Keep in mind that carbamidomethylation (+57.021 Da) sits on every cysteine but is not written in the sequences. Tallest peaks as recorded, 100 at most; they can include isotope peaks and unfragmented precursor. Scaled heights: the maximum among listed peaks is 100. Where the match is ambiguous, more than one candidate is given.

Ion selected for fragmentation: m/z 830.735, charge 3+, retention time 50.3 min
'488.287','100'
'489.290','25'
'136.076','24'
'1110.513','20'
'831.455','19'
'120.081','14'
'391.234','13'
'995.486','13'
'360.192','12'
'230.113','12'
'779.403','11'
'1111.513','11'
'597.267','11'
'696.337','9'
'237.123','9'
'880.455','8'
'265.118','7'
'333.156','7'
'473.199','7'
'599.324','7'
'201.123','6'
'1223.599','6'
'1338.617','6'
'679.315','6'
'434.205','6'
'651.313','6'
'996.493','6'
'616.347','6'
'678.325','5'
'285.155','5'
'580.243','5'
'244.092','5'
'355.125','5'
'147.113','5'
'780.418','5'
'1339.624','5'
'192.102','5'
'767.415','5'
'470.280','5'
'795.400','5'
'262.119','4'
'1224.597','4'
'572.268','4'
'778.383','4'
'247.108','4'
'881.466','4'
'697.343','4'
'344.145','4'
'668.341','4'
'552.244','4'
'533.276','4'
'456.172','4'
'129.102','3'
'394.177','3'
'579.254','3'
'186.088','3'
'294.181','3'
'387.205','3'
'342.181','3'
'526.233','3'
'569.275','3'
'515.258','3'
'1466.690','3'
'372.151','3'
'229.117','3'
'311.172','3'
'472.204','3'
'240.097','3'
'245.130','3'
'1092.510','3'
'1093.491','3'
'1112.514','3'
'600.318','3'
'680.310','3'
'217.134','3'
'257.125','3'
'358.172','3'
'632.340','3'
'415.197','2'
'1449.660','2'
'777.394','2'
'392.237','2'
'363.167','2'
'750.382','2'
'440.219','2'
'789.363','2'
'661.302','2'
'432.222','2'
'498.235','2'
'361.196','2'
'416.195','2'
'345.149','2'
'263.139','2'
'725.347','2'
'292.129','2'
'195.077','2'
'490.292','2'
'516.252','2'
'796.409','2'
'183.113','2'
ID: YTFNAVVTQQDLDDTYQPPFK (almost certain, 99%)
PTMs: none
Molecular formula: C114H164N26O37
Calculated mass: 2489.1751 Da
Taxon: Olea europaea
Stretches of unproven order: Y1-T2, F3-N4, T8-Q9
Fragment ions: 120.081 = Imm-F; 129.102 = y1-H2O; 136.076 = Imm-Y; 147.113 = y1; 183.113 = internal VT-H2O; 186.088 = internal NA; 201.123 = internal VT; 217.134 = internal PF-CO; 229.117 = internal DL; 230.113 = internal TQ; 237.123 = a2; 244.092 = internal QD; 245.130 = internal PF; 247.108 = b2-H2O; 257.125 = internal QQ; 262.119 = internal FN; 265.118 = b2; 285.155 = internal NAV; 292.129 = internal YQ; 294.181 = y2; 333.156 = internal FNA; 342.181 = internal PPF; 344.145 = internal DLD; 358.172 = internal TQQ; 363.167 = internal TFN; 372.151 = internal QQD; 391.234 = y3; 392.237 = y3 iso1; 394.177 = b3-H2O; 432.222 = y7-NH3++; 434.205 = internal TFNA; 470.280 = y4-H2O; 472.204 = internal QDLD; 473.199 = internal TQQD; 488.287 = y4; 489.290 = y4 iso1; 490.292 = y4 iso2; 498.235 = a4; 526.233 = b4; 569.275 = a5; 579.254 = b5-H2O; 580.243 = b5-NH3; 597.267 = b5; 599.324 = y5-NH3; 616.347 = y5; 661.302 = y11-NH3++; 668.341 = a6; 678.325 = b6-H2O; 679.315 = b6-NH3; 696.337 = b6; 697.343 = b6 iso1; 777.394 = b7-H2O; 778.383 = b7-NH3; 779.403 = y6; 789.363 = y13-NH3++; 795.400 = b7; 796.409 = b7 iso1; 880.455 = y7; 881.466 = y7 iso1; 995.486 = y8; 996.493 = y8 iso1; 1092.510 = y9-H2O; 1093.491 = y9-NH3; 1110.513 = y9; 1111.513 = y9 iso1; 1112.514 = y9 iso2; 1223.599 = y10; 1224.597 = y10 iso1; 1338.617 = y11; 1339.624 = y11 iso1; 1449.660 = y12-NH3; 1466.690 = y12

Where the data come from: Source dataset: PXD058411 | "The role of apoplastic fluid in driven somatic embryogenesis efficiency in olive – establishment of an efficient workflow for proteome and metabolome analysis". Sample species: Olea europaea subsp. europaea. The study develops a workflow to analyse proteins and metabolites secreted by olive embryogenic cultures into their liquid conditioned medium, to explore factors affecting somatic embryogenesis competence. Secreted proteins were concentrated by lyophilization, precipitated, and identified by LC-MS/MS, while metabolites were profiled by NMR against fresh control medium. The peptides result from digestion with trypsin. The spectra were recorded on Orbitrap Exploris 240.